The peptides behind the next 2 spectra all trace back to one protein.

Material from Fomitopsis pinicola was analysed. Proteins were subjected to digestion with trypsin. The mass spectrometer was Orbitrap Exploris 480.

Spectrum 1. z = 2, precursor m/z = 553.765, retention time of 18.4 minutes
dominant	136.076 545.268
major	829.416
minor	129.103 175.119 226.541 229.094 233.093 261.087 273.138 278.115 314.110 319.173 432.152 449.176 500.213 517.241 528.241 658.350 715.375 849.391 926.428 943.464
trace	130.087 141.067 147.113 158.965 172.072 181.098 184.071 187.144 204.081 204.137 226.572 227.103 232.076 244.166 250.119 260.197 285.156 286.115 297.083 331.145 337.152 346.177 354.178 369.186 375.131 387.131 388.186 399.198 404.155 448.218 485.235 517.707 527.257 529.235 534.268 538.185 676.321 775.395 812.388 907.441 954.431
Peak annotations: imm(Y) = 136.076, int. NG = 172.072, y(1) = 175.119, int. PE = 227.103, int. NN = 229.094, a(2) = 250.119, b(2)-17 = 261.087, y(5)^2+ = 273.138, b(2) = 278.115, int. NGI = 285.156, int. NNG = 286.115, y(3) = 319.173, b(3)-17 = 375.131, int. NNGI = 399.198, b(4)-17 = 432.152, y(4) = 448.218, b(4) = 449.176, y(5)-18 = 527.257, y(5)-17 = 528.241, y(5) = 545.268, y(6) = 658.350, y(7) = 715.375, y(8)-17 = 812.388, y(8) = 829.416, y(9)-17 = 926.428, y(9) = 943.464
Putative peptide: YNNGIPEGSR
Confidence: secure, 99%
Also possible: -

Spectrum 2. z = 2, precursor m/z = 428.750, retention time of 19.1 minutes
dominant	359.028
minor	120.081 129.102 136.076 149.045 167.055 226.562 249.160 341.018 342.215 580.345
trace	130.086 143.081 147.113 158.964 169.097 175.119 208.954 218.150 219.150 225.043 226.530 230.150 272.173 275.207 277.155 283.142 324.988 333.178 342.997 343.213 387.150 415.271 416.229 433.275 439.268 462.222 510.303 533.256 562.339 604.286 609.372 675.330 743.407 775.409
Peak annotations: imm(F) = 120.081, y(1)-18 = 129.102, y(1)-17 = 130.086, imm(Y) = 136.076, y(1) = 147.113, a(2) = 249.160, y(2) = 275.207, b(2) = 277.155, y(4)-18 = 415.271, y(4) = 433.275, y(5)-18 = 562.339, y(5) = 580.345, y(6) = 743.407
Putative peptide: LYFGTKK
Confidence: secure, 99%
Also possible: -
Probable second peptide in the scan: KVNPAVAAAEDAK/3 at m/z 428.57, with y(2) = 218.150, y(3) = 333.178, b(3) = 342.215, b(4) = 439.268, y(4) = 462.222, b(5) = 510.303, y(5) = 533.256, b(6) = 609.372, y(7) = 675.330

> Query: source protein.
NADP-dependent oxidoreductase domain-containing protein (FOMPIDRAFT_1021762, S8G2E3, Fomitopsis schrenkii).

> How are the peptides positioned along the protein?
LYFGTKK (94-100), YNNGIPEGSR (232-241).

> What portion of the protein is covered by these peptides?
Coverage: 17 of 363 residues, 5%.